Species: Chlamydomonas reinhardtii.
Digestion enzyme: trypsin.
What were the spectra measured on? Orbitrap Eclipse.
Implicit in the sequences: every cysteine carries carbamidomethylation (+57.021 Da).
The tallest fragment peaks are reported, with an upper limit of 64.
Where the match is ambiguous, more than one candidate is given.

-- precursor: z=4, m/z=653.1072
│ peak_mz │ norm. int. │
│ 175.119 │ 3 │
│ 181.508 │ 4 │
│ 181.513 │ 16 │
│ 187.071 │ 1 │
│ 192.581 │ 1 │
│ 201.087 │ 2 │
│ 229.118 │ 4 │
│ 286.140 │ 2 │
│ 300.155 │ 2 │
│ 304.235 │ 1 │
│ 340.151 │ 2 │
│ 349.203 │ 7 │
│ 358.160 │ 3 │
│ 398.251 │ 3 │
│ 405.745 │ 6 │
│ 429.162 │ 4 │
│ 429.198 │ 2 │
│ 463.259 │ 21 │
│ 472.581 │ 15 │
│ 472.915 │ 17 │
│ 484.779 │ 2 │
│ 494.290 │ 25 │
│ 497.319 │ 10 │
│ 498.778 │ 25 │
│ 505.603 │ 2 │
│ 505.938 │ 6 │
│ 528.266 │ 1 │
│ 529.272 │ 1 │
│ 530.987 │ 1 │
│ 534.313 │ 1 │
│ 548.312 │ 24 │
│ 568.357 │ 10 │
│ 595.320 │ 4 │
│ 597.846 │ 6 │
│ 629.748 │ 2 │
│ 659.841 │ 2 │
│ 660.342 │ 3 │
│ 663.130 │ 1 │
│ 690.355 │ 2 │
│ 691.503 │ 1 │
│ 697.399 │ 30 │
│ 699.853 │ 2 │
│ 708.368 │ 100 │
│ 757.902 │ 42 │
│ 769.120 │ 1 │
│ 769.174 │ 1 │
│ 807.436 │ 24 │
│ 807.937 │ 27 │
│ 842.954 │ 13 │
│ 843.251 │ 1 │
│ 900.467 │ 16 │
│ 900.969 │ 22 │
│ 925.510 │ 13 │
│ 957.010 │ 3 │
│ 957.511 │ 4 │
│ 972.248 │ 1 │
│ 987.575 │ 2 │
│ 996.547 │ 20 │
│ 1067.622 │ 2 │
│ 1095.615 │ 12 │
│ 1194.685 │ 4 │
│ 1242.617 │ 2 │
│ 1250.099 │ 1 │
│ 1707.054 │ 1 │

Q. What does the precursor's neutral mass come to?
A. From (m/z − 1.00728) × 4 we get 2608.400 Da.

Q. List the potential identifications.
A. RAAVVAELDAVVPESDPFREALVR
Estimated confidence: very high, 99%

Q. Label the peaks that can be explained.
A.
| m/z | ion |
|---|---|
| 175.119 | y1 |
| 987.575 | y8 |
| 494.290 | y8^2 |
| 595.320 | y10^2 |
| 659.841 | y11^2 |
| 708.368 | y12^2 |
| 472.581 | y12^3 |
| 757.902 | y13^2 |
| 505.603 | y13^3 |
| 807.436 | y14^2 |
| 842.954 | y15^2 |
| 900.467 | y16^2 |
| 957.010 | y17^2 |
| 398.251 | b4 |
| 497.319 | b5 |
| 568.357 | b6 |
| 697.399 | b7 |
| 349.203 | b7^2 |
| 405.745 | b8^2 |
| 925.510 | b9 |
| 463.259 | b9^2 |
| 996.547 | b10 |
| 498.778 | b10^2 |
| 1095.615 | b11 |
| 548.312 | b11^2 |
| 1194.685 | b12 |
| 597.846 | b12^2 |
| 699.853 | y12-NH3^2 |
| 1067.622 | a11 |
| 187.071 | int(DA) |
| 201.087 | int(AE) |
| 229.118 | int(LD) |
| 286.140 | int(DAV) |
| 300.155 | int(VAE) |
| 340.151 | int(ELD-H2O) |
| 358.160 | int(ELD) |
| 429.162 | int(PESD) |
| 429.198 | int(AELD) |
| 472.915 | y12^3 M+1 |
| 660.342 | y11^2 M+1 |
| 807.937 | y14^2 M+1 |
| 900.969 | y16^2 M+1 |
| 957.511 | y17^2 M+1 |

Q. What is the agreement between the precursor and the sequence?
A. Compared with the calculated m/z (653.1066), the error amounts to +0.9 ppm.

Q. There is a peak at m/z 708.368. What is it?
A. m/z 708.368 is due to y12^2, that is, the last 12 residues (PESDPFREALVR), charge 2+.

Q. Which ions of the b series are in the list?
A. b4, b5, b6, b7, b8, b9, b10, b11 and b12.